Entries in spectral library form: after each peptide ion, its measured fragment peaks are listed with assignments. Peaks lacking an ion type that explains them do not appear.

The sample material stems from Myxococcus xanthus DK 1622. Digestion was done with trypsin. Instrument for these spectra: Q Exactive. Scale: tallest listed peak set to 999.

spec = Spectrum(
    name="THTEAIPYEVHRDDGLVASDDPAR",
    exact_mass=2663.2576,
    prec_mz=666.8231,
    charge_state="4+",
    mz_values=[231.0980,239.1141,302.1346,340.1619,343.2091,458.2362,540.2413,573.2615,574.6019,635.3137,653.3256,660.2941,731.3316,762.3690,811.8954,830.3988,861.3969,876.4202,917.9402,1006.4788],
    intensity_values=[79,487,207,78,999,231,323,185,98,136,359,478,644,71,79,123,133,80,218,142],
    ion=["int(TE)","b2","int(TEA)","b3","y3","y4","b5","y5","b15³⁺","b6-H2O","b6","y6","y7","y14²⁺","y15²⁺","y8","b15²⁺","y16²⁺","b16²⁺","y18²⁺"]
)
Match confidence: almost certain

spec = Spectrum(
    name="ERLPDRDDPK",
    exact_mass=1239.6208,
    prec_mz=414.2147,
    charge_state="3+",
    mz_values=[86.0971,101.1078,102.0555,129.1025,130.0867,147.1128,226.1546,244.1655,269.1249,286.1511,387.1630,432.7210,441.7260,490.2298,499.2386,599.2428,611.3139],
    intensity_values=[669,82,68,693,179,433,189,788,74,72,55,30,196,111,999,94,59],
    ion=["imm L/I","imm K","a1","y1-H2O","y1-NH3","y1","y2-H2O","y2","b2-NH3","b2","int(DRD)","b7-H2O²⁺","b7²⁺","b8-H2O²⁺","b8²⁺","int(PDRDD)","b5"]
)
Match confidence: almost certain

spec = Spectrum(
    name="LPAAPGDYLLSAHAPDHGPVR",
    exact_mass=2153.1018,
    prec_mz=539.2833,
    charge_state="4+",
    mz_values=[175.1193,183.1496,211.1441,240.1344,270.1088,282.1811,292.1407,296.1353,367.1727,428.2607,493.2517,546.2556,565.3214,572.2860,601.3030,622.3169,628.8285,777.4009,785.3807,848.4365],
    intensity_values=[318,177,230,591,332,233,191,265,186,260,263,192,681,412,254,195,390,999,265,460],
    ion=["y1","a2","b2","int(PAA)","int(PGD)","b3","int(HGP)","int(SAH)","int(SAHA)","y4","y9²⁺","int(PGDYL)","y5","y11²⁺","y17³⁺","b7","y12²⁺","y7","b8","y8"]
)
Match confidence: almost certain

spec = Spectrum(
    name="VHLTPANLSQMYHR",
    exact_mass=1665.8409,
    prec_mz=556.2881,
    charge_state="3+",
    mz_values=[136.0756,141.1020,169.0970,175.1189,209.1397,216.0982,237.1345,251.1504,274.6626,283.1398,295.1519,312.1775,350.2181,352.1977,359.1601,367.2036,433.2570,451.2661,475.2408,600.2880,606.2808,608.7968,619.3563,717.3125,733.3984,804.3395,821.3646,934.4520,1048.4973,1216.5895],
    intensity_values=[120,92,134,536,226,84,999,99,86,273,91,240,360,114,96,85,101,426,398,87,532,250,178,159,485,126,916,164,170,99],
    ion=["imm Y","int(PA-CO)","int(PA)","y1","a2","int(SQ)","b2","int(HL)","b5²⁺","int(PAN)","y2-NH3","y2","b3","int(HLT)","y5-NH3²⁺","b7²⁺","b4-H2O","b4","y3","y10-NH3²⁺","y4","y10²⁺","b6","y5-NH3","b7","y6-NH3","y6","y7","y8","y10"]
)
Match confidence: almost certain

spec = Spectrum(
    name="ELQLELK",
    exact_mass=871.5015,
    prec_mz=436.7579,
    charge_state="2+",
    mz_values=[84.0450,84.0814,86.0971,101.0714,102.0554,129.1024,130.0863,147.1127,214.1548,215.1390,225.1233,242.1497,242.1858,243.1336,260.1968,306.6889,353.1817,354.1696,356.2192,371.1903,371.2293,389.2394,484.2780,502.3234,612.3719,613.3560,630.3820,743.4637],
    intensity_values=[485,166,999,944,243,357,271,688,46,815,606,210,100,280,906,237,729,91,35,106,370,252,45,497,110,574,300,36],
    ion=["imm E-H2O","imm K-NH3","imm L/I","imm Q","a1","y1-H2O","y1-NH3","y1","int(LQ-CO)","a2","b2-H2O","int(LQ)","y2-H2O","b2","y2","y5-H2O²⁺","b3-H2O","b3-NH3","int(LEL)","b3","y3-H2O","y3","b4","y4","y5-H2O","y5-NH3","y5","y6"]
)
Match confidence: almost certain